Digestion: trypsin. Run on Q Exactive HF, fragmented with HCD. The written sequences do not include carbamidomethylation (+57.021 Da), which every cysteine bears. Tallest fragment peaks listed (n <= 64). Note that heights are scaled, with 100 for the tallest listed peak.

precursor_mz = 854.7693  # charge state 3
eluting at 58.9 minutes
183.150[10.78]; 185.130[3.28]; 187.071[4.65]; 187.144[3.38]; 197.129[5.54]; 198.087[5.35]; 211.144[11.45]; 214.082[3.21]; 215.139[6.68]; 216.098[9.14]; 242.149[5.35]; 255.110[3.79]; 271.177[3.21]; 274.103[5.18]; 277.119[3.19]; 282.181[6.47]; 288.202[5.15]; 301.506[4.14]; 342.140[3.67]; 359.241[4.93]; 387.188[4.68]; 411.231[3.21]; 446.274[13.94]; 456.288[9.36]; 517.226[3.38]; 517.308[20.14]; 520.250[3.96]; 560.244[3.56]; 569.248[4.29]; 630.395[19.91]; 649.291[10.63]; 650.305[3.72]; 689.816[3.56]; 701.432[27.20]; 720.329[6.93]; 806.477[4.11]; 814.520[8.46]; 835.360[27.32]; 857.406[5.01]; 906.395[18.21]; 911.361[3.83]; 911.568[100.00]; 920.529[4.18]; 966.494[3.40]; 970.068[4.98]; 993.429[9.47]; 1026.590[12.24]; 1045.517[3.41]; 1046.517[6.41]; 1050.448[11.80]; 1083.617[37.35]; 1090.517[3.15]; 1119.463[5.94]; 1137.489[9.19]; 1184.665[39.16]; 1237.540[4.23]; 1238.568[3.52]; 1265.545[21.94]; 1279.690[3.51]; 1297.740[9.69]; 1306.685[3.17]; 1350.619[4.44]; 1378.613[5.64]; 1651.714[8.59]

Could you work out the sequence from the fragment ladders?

The 3+ precursor ion, m/z 854.7693, has neutral mass 2561.286 Da.

y ions: C-terminus first, starting mass water plus a proton (19.018):
y2 288.202: +269.184 = a gap that fits L/I + R (order open)
y3 359.241: +71.039 = A
y4 446.274: +87.033 = S
y5 517.308: +71.034 = A
y6 630.395: +113.087 = L/I
y7 701.432: +71.037 = A
y8 814.520: +113.088 = L/I
y9 911.568: +97.048 = P
y10 1026.590: +115.022 = D
y11 1083.617: +57.027 = G
y12 1184.665: +101.048 = T
y13 1297.740: +113.075 = L/I
What remains between the final y ion and the whole peptide (MH+)? 1264.55 = a gap, left open

b ions, from the N-terminus, starting at a proton (1.007):
b(n) 520.250: +519.243 = a gap, left open
b(n) 649.291: +129.041 = E
b(n) 720.329: +71.038 = A
b(n) 835.360: +115.031 = D
b(n) 906.395: +71.035 = A
b(n) 993.429: +87.034 = S
b(n) 1050.448: +57.019 = G
b(n) 1137.489: +87.041 = S
b(n) 1265.545: +128.056 = Q
b(n) 1378.613: +113.068 = L/I
b(n) 1651.714: +273.101 = a gap that fits C(+57.02) + L/I, or S + W (order open)

Combined: [519.243 Da]EADASGSQLTGDPLALASA[269.184 Da]. These steps give only the mass of each gap. Read L as L or I.

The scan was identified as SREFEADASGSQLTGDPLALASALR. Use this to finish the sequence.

519.243 Da is SREF, whose residues add up to 519.244.
269.184 Da is LR, whose residues add up to 269.185.
Peptide mass: 2561.272 Da (calculated).

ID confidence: 99%
Peak assignments:
183.150	PL-CO internal
185.130	LA internal
187.071	AD internal
187.144	LT-CO internal
197.129	LT-H2O internal
198.087	SQ-H2O internal
211.144	PL internal
215.139	LT internal
216.098	SQ internal
242.149	QL internal
271.177	y2-NH3
274.103	DAS internal
277.119	EF internal
282.181	PLA internal
288.202	y2
359.241	y3
387.188	LTGD internal
446.274	y4
456.288	y9^2
517.308	y5
520.250	b4
560.244	b11-H2O^2
569.248	b11^2
630.395	y6
649.291	b5
689.816	b13^2
701.432	y7
720.329	b6
814.520	y8
835.360	b7
906.395	b8
911.568	y9
993.429	b9
1026.590	y10
1050.448	b10
1083.617	y11
1119.463	b11-H2O
1137.489	b11
1184.665	y12
1237.540	a12
1265.545	b12
1297.740	y13
1378.613	b13
1651.714	b16